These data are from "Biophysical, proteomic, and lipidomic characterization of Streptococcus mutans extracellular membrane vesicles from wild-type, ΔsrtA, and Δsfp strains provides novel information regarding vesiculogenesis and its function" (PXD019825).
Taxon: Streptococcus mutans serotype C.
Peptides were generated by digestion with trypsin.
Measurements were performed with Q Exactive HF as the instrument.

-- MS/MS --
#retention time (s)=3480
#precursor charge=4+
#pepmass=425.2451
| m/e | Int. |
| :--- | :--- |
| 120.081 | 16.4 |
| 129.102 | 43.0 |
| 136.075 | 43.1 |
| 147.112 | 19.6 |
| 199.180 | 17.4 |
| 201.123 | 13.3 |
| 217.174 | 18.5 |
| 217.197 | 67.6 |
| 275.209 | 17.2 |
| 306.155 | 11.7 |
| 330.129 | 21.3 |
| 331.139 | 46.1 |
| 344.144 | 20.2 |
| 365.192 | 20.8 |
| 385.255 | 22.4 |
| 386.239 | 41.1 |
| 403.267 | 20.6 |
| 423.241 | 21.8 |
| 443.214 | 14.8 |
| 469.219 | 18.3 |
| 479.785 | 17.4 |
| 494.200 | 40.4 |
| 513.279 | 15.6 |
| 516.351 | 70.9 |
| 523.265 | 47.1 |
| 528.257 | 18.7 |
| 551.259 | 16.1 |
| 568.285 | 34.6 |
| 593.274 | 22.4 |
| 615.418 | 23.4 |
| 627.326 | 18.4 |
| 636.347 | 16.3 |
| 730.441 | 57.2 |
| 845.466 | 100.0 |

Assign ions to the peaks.
y_1 +K	147.112
y_2 +K	275.209
y_3 +Q	403.267
y_4 +I	516.351
y_5 +V	615.418
y_6 +D	730.441
y_7 +D	845.466
y_7++	423.241
y_8++ +I	479.785
b_3 +NIH	365.192
b_4 +Y	528.257
b_5 +V	627.326
y_1-H2O	129.102
y_3-H2O	385.255
y_3-NH3	386.239
DDV internal	330.129
IDD internal	344.144
IDDV internal	443.214
IHYV internal	513.279
immonium Y	136.075

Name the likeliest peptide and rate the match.
NIHYVIIDDVIQKK
Certainty: high, 99%